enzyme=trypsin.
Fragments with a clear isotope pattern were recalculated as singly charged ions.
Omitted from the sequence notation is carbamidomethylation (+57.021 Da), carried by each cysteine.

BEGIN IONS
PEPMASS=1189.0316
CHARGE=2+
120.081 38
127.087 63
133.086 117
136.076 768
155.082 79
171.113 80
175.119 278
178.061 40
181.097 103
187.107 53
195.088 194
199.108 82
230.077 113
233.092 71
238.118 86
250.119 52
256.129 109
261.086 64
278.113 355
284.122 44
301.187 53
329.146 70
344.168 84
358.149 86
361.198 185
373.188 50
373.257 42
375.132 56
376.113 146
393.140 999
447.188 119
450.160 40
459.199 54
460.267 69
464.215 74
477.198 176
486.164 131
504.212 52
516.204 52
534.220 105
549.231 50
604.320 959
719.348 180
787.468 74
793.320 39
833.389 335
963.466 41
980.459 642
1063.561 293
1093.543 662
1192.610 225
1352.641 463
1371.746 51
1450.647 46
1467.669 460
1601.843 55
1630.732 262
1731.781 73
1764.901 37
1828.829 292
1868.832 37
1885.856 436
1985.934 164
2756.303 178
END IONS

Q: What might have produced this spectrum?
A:
1. YNDVGPTYDCVLFNDGSVWR [near certain]

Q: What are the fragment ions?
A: Imm-F (120.081), GP-28 internal (127.087), Imm-Y (136.076), GP internal (155.082), PT-28 internal (171.113), y1 (175.119), PT-18 internal (181.097), SV internal (187.107), PT internal (199.108), ND internal (230.077), GPT-18 internal (238.118), a2 (250.119), GPT internal (256.129), b2-17 (261.086), b2 (278.113), NDV internal (329.146), y2-17 (344.168), y2 (361.198), CVL internal (373.188), b3-18 (375.132), b3-17 (376.113), b3 (393.140), y3 (460.267), PTYD internal (477.198), b5 (549.231), y5 (604.320), y6 (719.348), y7 (833.389), y8 (980.459), y9 (1093.543), y10 (1192.610), y11 (1352.641), y12-17 (1450.647), y12 (1467.669), y13 (1630.732), y14 (1731.781), y15 (1828.829), y16-17 (1868.832), y16 (1885.856)

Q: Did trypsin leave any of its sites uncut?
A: Missed cleavages: none.

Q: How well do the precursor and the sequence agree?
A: The calculated m/z is 1189.0313, so the error is +0.2 ppm.

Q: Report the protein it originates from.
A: Tripeptidyl-peptidase 2 (LOC118270623, A0A9R0DX03, Spodoptera frugiperda), residues 254 to 273 (not unique: other genes encoding it, 1).

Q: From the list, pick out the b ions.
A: b2, b3 and b5.